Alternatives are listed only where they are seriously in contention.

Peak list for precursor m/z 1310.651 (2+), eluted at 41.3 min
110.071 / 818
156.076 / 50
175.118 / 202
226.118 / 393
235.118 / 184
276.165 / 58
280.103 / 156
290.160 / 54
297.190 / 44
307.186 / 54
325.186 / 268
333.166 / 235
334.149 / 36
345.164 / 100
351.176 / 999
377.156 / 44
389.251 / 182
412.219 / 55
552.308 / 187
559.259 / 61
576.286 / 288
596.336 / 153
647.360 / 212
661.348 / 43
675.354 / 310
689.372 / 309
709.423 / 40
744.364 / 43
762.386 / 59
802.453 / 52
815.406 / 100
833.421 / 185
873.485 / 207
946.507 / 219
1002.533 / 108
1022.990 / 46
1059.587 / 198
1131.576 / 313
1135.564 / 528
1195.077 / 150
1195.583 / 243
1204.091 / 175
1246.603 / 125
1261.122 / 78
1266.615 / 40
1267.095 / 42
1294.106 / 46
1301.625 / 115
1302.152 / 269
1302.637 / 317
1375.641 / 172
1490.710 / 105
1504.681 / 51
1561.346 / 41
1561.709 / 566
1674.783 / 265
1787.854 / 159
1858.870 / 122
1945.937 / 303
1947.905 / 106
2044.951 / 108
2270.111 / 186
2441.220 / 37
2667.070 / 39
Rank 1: VNHPQVSALLGEEDEEALHYLTR
Confidence in the match: very high
Calculated monoisotopic mass: 2619.2929 Da
Explained intensity: 82%
Bond coverage: 21 of 22
Species: Homo sapiens
Order not shown by the fragments: P4-Q5
Fragment assignments: 110.071 (imm H) | 175.118 (y(1)) | 226.118 (internal PQ) | 235.118 (internal HP) | 276.165 (y(2)) | 325.186 (internal PQV) | 333.166 (b(3)-H2O) | 334.149 (b(3)-NH3) | 351.176 (b(3)) | 389.251 (y(3)) | 412.219 (internal PQVS) | 552.308 (y(4)) | 559.259 (b(5)-NH3) | 576.286 (b(5)) | 596.336 (internal PQVSAL) | 647.360 (a(6)) | 675.354 (b(6)) | 689.372 (y(5)) | 762.386 (b(7)) | 802.453 (y(6)) | 815.406 (b(8)-H2O) | 833.421 (b(8)) | 873.485 (y(7)) | 946.507 (b(9)) | 1002.533 (y(8)) | 1059.587 (b(10)) | 1131.576 (y(9)) | 1135.564 (y(20)++) | 1195.077 (y(21)-H2O++) | 1195.583 (y(21)-NH3++) | 1204.091 (y(21)++) | 1246.603 (y(10)) | 1261.122 (y(22)++) | 1375.641 (y(11)) | 1504.681 (y(12)) | 1561.709 (y(13)) | 1674.783 (y(14)) | 1787.854 (y(15)) | 1945.937 (y(17)) | 2270.111 (y(20))

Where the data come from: In terms of species, the sample is from Homo sapiens. Sample conditions: run type: fraction series; strain: MHCC97H; material: cells; health: hepatocellular carcinoma; method: Q Exactive, data-dependent LC-MS/MS. Fragmentation = HCD.